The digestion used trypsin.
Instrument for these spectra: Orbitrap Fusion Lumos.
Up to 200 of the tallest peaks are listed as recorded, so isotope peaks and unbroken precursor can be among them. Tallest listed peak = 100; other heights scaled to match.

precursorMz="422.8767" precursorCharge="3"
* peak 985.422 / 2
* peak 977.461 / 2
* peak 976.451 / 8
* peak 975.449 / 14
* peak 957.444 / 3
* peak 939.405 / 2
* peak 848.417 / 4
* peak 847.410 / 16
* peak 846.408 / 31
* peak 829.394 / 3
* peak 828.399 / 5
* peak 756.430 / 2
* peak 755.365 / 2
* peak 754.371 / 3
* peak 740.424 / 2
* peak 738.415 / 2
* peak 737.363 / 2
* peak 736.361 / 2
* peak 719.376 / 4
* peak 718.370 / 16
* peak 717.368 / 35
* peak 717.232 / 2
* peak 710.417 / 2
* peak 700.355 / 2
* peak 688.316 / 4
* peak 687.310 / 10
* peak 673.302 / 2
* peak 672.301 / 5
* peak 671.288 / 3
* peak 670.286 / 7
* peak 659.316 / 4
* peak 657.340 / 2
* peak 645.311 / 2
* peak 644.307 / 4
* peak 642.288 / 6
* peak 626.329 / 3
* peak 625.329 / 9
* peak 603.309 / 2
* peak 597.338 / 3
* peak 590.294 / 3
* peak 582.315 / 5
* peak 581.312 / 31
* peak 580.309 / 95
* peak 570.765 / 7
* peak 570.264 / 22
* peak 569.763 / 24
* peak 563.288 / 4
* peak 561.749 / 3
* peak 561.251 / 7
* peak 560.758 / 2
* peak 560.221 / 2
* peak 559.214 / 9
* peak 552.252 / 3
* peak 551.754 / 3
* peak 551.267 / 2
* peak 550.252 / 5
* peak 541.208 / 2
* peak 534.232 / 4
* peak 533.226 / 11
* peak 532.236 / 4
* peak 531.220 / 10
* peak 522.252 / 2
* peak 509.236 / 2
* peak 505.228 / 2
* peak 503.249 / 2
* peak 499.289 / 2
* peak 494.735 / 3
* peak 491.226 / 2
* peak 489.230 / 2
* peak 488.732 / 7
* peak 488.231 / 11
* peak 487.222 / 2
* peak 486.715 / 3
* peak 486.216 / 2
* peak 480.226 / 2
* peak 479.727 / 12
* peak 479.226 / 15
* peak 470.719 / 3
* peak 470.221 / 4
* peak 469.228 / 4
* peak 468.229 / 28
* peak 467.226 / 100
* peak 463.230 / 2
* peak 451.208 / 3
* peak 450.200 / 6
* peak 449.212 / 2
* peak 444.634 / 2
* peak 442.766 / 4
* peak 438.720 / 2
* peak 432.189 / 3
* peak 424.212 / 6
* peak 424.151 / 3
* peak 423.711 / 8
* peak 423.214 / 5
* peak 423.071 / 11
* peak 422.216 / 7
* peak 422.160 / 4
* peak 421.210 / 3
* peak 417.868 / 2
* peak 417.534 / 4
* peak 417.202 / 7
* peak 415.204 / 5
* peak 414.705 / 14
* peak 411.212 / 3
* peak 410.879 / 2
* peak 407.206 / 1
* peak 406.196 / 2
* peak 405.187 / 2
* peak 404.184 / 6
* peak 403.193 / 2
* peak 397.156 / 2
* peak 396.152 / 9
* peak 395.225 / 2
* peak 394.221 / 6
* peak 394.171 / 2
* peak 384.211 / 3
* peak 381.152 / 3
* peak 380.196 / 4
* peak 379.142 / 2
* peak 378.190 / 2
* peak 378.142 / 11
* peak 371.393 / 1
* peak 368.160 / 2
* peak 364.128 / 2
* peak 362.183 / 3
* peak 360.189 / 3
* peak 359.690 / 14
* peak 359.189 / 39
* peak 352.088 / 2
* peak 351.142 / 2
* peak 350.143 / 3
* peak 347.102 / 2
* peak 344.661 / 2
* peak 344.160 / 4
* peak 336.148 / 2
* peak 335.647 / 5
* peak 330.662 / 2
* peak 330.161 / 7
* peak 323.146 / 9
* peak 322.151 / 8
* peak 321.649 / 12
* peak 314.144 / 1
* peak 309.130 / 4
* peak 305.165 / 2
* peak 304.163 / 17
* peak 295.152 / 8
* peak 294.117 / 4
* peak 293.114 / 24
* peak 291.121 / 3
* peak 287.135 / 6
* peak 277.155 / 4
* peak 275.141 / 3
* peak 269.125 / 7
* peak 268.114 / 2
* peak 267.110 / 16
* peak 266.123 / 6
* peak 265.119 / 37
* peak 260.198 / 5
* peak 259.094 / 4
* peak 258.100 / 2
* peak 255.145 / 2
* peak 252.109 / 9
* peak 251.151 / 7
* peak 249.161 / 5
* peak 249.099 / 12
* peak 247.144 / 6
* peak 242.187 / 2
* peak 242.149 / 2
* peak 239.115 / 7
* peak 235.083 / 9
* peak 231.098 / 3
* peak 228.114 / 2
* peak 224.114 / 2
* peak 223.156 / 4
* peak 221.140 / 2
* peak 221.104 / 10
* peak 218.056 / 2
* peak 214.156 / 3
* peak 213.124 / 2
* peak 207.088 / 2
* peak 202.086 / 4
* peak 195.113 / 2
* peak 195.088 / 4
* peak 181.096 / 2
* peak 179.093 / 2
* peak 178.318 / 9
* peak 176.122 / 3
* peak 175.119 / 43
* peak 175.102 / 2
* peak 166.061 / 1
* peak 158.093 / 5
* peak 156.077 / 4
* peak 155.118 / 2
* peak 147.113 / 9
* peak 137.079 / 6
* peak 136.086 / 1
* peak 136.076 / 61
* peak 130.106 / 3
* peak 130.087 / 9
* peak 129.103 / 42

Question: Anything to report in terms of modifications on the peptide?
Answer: No reportable modification.

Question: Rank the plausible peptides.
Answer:
- KYEEHLYER, probability 99%

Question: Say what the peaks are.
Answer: 136.076 [imm Y], 137.079 [imm Y 13C], 158.093 [y_1-NH3], 175.119 [y_1], 176.122 [y_1 13C], 223.156 [internal HL-CO], 231.098 [internal EE-CO], 239.115 [internal EH-CO], 249.099 [internal EH-H2O], 249.161 [internal LY-CO], 251.151 [internal HL], 259.094 [internal EE], 265.119 [internal YE-CO], 266.123 [internal YE-CO 13C], 267.110 [internal EH], 268.114 [internal EH 13C], 275.141 [b_2-NH3], 277.155 [internal LY], 287.135 [y_2-NH3], 293.114 [internal YE], 294.117 [internal YE 13C], 304.163 [y_2], 305.165 [y_2 13C], 335.647 [b_5-NH3^2], 336.148 [b_5-NH3^2 13C], 344.160 [b_5^2], 344.661 [b_5^2 13C], 359.189 [y_5^2], 359.690 [y_5^2 13C], 360.189 [y_5^2 13C2], 362.183 [internal EHL-H2O], 378.142 [internal EEH-H2O], 379.142 [internal EEH-H2O 13C], 380.196 [internal EHL], 396.152 [internal EEH], 397.156 [internal EEH 13C], 404.184 [b_3-NH3], 405.187 [b_3-NH3 13C], 406.196 [internal LYE], 414.705 [y_6-H2O^2], 415.204 [y_6-H2O^2 13C], 417.202 [parent-NH3^3], 417.534 [parent-NH3^3 13C], 417.868 [parent-NH3^3 13C2], 421.210 [b_3], 422.160 [internal YEE], 449.212 [y_3-H2O], 450.200 [y_3-NH3], 467.226 [y_3], 468.229 [y_3 13C], 469.228 [y_3 13C2], 479.226 [y_7-H2O^2], 479.727 [y_7-H2O^2 13C], 480.226 [y_7-H2O^2 13C2], 488.231 [y_7^2], 488.732 [y_7^2 13C], 489.230 [y_7^2 13C2], 509.236 [internal EEHL], 532.236 [b_4-H2O], 533.226 [b_4-NH3], 534.232 [b_4-NH3 13C], 550.252 [b_4], 559.214 [internal YEEH], 560.221 [internal YEEH 13C], 560.758 [y_8-H2O^2], 561.251 [y_8-NH3^2], 561.749 [y_8-NH3^2 13C], 563.288 [y_4-NH3], 569.763 [y_8^2], 570.264 [y_8^2 13C], 570.765 [y_8^2 13C2], 580.309 [y_4], 581.312 [y_4 13C], 582.315 [y_4 13C2], 659.316 [a_5], 670.286 [b_5-NH3], 671.288 [b_5-NH3 13C], 687.310 [b_5], 688.316 [b_5 13C], 717.368 [y_5], 718.370 [y_5 13C], 719.376 [y_5 13C2], 828.399 [y_6-H2O], 846.408 [y_6], 847.410 [y_6 13C], 848.417 [y_6 13C2], 957.444 [y_7-H2O], 975.449 [y_7], 976.451 [y_7 13C], 977.461 [y_7 13C2]

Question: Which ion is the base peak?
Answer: The annotation at m/z 467.226 is y_3, which stands for the last 3 residues (YER), charge 1+.

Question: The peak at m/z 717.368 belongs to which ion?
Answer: m/z 717.368 is y_5: the last 5 residues (HLYER), charge 1+.